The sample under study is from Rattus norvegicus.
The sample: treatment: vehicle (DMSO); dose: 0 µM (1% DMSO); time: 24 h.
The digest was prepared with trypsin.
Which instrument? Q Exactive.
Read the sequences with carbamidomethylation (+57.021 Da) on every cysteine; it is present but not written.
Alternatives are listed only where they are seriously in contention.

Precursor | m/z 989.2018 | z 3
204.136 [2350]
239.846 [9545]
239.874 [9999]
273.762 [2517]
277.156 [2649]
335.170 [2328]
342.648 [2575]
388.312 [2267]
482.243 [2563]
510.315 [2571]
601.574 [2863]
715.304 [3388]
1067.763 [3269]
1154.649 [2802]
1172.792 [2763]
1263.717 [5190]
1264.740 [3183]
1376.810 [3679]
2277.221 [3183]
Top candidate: YLIFNRPFLVILYSTSSQDILFMGK
Match confidence: 0.90
Formula: C142H217N31O36S
Monoisotopic mass: 2964.5823 Da
Intensity explained: 27%
Cleavages seen: 6 of 24
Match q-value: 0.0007
Species: Rattus norvegicus
Observed mass: 2964.584 Da
Order taken from the database: Y1-L2, I3-V10, L12-L21, G24-K25
Fragment ions: y2 204.136 | y3 335.170 | y4 482.243 | b2 277.156 | b10 1263.717 | b11 1376.810